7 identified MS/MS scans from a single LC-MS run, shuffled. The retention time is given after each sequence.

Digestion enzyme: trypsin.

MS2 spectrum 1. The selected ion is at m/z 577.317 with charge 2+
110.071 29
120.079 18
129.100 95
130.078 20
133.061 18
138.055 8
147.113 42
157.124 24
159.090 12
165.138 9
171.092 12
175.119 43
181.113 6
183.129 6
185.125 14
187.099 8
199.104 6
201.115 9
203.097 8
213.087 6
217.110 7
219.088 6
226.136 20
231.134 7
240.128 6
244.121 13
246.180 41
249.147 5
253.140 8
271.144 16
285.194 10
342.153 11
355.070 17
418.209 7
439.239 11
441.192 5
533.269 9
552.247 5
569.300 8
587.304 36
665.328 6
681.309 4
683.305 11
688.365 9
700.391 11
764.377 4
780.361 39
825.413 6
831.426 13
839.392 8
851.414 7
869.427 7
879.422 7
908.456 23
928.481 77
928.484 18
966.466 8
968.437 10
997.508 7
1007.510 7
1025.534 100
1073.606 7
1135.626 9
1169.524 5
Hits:
1) KPPMLPEDVK (near certain, 99%)
What each peak is: {"y9": 1025.534, "y8": 928.481, "y1": 147.113, "y2": 246.180, "y5": 587.304, "b8": 908.456, "y7": 831.426, "internal-PMLPED": 683.305, "y6": 700.391, "internal-PPML": 439.239, "y5-H2O": 569.300, "b9": 1007.510}
Eluted at 10.6 min

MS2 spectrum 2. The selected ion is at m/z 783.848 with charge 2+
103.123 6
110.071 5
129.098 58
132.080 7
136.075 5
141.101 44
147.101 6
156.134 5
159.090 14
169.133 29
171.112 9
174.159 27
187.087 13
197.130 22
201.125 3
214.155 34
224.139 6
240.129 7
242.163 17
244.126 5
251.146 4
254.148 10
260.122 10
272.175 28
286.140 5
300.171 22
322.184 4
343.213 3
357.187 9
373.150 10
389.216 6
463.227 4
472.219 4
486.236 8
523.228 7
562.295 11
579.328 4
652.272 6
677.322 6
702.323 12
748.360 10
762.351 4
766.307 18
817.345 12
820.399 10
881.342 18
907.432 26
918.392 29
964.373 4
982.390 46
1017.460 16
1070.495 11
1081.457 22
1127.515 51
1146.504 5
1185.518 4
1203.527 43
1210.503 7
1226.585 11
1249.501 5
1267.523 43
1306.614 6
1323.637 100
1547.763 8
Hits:
1) LWGEVTENDSM(+15.99)NR (near certain, 99%)
What each peak is: {"y8": 982.390, "y11": 1267.523, "y11-CH4SO": 1203.527, "y8-CH4SO": 918.392, "a2": 272.175, "b2": 300.171, "y9": 1081.457, "y7": 881.342, "y9-CH4SO": 1017.460, "imm W": 159.090, "y7-CH4SO": 817.345, "internal-WGE": 373.150, "b4": 486.236, "y4": 523.228, "y10": 1210.503, "internal-GEV": 286.140, "y10-CH4SO": 1146.504, "y8-H2O": 964.373, "internal-WGEV": 472.219}
Eluted at 18.5 min

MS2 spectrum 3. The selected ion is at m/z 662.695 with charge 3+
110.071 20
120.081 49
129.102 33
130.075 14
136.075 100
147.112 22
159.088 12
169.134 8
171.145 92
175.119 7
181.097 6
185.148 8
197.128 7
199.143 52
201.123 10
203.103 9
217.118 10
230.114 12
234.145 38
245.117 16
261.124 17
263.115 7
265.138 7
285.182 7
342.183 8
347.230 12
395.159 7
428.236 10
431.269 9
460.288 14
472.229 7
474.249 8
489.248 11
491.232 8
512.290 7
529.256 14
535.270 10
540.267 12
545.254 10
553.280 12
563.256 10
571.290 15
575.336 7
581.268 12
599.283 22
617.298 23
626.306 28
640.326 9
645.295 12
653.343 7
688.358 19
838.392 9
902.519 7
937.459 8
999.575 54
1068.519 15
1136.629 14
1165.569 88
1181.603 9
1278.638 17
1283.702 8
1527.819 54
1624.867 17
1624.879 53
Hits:
1) VVYPPFFHPDVIDLLSK (near certain, 99%)
What each peak is: {"imm Y": 136.075, "y9": 999.575, "y13": 1527.819, "y14": 1624.879, "b2": 199.143, "imm F": 120.081, "y2": 234.145, "y1-H2O": 129.102, "internal-PPFFH": 626.306, "y1": 147.112, "imm H": 110.071, "internal-YP": 261.124, "internal-PFFH": 529.256, "y10": 1136.629, "internal-PDVID": 540.267, "y3": 347.230, "internal-PPFF": 489.248, "internal-LS": 201.123, "y2-NH3": 217.118, "y11": 1283.702, "internal-PPF": 342.183, "y8": 902.519, "y5": 575.336}
Eluted at 75.1 min

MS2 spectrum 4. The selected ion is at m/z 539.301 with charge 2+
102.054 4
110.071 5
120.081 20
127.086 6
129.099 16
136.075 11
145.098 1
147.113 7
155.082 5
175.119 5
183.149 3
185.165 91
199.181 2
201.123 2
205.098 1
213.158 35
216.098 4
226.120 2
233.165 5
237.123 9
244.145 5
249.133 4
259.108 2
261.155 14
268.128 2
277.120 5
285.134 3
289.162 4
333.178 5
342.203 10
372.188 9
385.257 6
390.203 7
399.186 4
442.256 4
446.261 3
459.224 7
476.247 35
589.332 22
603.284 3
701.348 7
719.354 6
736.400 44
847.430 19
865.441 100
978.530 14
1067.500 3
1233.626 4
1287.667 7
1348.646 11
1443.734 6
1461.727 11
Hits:
1) VIEFLSQNK (near certain, 99%)
What each peak is: {"y7": 865.441, "a2": 185.165, "y6": 736.400, "y4": 476.247, "b2": 213.158, "y5": 589.332, "imm F": 120.081, "y7-H2O": 847.430, "y2": 261.155, "y8": 978.530, "b3": 342.203, "y3-NH3": 372.188, "internal-IEF": 390.203, "y1": 147.113, "y4-NH3": 459.224, "internal-EF": 277.120, "internal-SQ": 216.098, "imm E": 102.054, "internal-LS": 201.123, "internal-EF-H2O": 259.108}
Eluted at 27.5 min

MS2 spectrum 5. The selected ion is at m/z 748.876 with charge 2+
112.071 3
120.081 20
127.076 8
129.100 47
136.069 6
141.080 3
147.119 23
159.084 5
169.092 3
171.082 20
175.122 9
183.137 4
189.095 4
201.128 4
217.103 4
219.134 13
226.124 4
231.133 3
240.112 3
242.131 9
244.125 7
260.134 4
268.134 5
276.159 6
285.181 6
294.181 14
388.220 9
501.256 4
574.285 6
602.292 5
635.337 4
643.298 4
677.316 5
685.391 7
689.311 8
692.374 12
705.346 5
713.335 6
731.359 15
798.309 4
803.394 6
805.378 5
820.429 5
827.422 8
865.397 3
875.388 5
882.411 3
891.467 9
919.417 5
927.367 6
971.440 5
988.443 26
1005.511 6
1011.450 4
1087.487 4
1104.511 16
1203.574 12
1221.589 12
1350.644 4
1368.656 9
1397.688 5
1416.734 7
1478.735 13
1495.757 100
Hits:
1) KFDTNAQGGANVFK (near certain, 99%)
What each peak is: {"imm F": 120.081, "b11": 1104.511, "y2": 294.181, "y12": 1221.589, "y7": 692.374, "b12": 1203.574, "y9": 891.467, "y13": 1368.656, "y10": 1005.511, "y8-NH3": 803.394, "y8": 820.429, "b7": 805.378, "b12^2": 602.292, "b9": 919.417, "b11-NH3": 1087.487, "b13": 1350.644}
Eluted at 11.4 min

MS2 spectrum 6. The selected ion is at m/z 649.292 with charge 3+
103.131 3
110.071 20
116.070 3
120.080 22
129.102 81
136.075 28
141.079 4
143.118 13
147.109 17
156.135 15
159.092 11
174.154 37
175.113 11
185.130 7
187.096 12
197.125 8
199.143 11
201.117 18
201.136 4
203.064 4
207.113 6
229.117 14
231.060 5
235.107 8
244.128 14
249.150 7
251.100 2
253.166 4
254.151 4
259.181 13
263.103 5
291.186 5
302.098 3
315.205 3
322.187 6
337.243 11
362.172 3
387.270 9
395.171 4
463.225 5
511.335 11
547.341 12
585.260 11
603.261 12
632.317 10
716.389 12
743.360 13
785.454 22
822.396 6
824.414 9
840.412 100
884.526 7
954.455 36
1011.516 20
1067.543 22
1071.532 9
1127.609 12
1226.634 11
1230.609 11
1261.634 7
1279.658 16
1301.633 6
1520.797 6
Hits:
1) IDDDGEAYLNPGSWHTR (near certain, 99%)
What each peak is: {"y7": 840.412, "y8": 954.455, "imm Y": 136.075, "y9": 1067.543, "imm H": 110.071, "b2": 229.117, "y6": 743.360, "y10": 1230.609, "imm W": 159.092, "y11": 1301.633, "y3^2": 207.113, "y7-H2O": 822.396, "internal-DGE": 302.098}
Eluted at 35.0 min

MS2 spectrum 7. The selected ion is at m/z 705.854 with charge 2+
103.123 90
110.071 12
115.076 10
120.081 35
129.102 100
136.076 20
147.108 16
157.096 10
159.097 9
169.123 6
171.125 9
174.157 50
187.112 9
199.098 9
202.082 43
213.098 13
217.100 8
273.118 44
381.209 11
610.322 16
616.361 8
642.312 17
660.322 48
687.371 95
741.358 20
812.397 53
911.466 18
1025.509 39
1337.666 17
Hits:
1) SNALNVAMTQSFK (near certain, 99%)
What each peak is: {"y1-H2O": 129.102, "y7": 812.397, "b3": 273.118, "b2": 202.082, "y9": 1025.509, "imm F": 120.081, "y6": 741.358, "y8": 911.466, "y5": 610.322, "y3": 381.209}
Eluted at 34.9 min